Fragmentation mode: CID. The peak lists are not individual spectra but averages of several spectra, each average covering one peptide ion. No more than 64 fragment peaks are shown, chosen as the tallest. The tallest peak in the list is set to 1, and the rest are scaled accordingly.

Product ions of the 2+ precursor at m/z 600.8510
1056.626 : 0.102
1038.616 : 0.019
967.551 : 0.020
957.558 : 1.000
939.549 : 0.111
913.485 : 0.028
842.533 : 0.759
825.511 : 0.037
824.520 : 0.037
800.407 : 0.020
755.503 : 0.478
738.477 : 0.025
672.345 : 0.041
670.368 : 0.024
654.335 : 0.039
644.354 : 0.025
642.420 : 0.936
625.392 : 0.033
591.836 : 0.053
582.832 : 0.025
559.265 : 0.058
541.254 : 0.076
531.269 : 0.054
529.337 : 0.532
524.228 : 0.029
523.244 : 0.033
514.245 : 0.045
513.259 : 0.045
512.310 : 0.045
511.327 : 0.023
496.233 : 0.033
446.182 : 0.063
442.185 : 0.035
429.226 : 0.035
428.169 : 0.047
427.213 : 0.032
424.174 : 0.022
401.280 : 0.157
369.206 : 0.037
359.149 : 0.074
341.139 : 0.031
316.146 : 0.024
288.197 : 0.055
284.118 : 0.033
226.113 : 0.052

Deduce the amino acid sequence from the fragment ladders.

The precursor m/z of 600.8510 at charge 2+ translates to a neutral mass of 1199.687 Da.

From a start of water plus a proton (19.018), the y ions read from the C-terminal end:
y2 288.197: +269.179 = maybe L/I + R; order not shown
y3 401.280: +113.083 = L/I
y4 529.337: +128.057 = Q
y5 642.420: +113.083 = L/I
y6 755.503: +113.083 = L/I
y7 842.533: +87.030 = S
y8 957.558: +115.025 = D
y9 1056.626: +99.068 = V
Step from the final y ion to the whole peptide (MH+): 144.07 = maybe G + S; order not shown

In the b series, reading runs from the N-terminus and begins at a proton (1.007):
b 359.149: +358.142 = an unread stretch
b 446.182: +87.033 = S
b 559.265: +113.083 = L/I
b 672.345: +113.080 = L/I
b 800.407: +128.062 = Q
b 913.485: +113.078 = L/I
Interval from the last b ion to the full peptide (MH+ less H2O): 269.20 = maybe L/I + R; order not shown

Together the steps give {144.07}VDSLLQL{269.179}, with each open stretch written as its mass. L stands for leucine or isoleucine, which have the same mass.

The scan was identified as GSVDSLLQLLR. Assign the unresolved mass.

144.07 = GS (calculated 144.053)
269.179 = LR (calculated 269.185)
Its calculated mass is 1199.687 Da, and the precursor gives 1199.687.

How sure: 0.99
Ion assignments: 288.197 y2 | 401.280 y3 | 529.337 y4 | 642.420 y5 | 755.503 y6 | 842.533 y7 | 957.558 y8 | 1056.626 y9 | 359.149 b4 | 446.182 b5 | 559.265 b6 | 672.345 b7 | 800.407 b8 | 913.485 b9 | 511.327 y4-H2O | 512.310 y4-NH3 | 625.392 y5-NH3 | 738.477 y6-NH3 | 824.520 y7-H2O | 825.511 y7-NH3 | 939.549 y8-H2O | 1038.616 y9-H2O | 226.113 b3-H2O | 341.139 b4-H2O | 428.169 b5-H2O | 541.254 b6-H2O | 654.335 b7-H2O | 531.269 a6 | 644.354 a7 | 591.836 parent-H2O++ | 316.146 internal DSL | 429.226 internal DSLL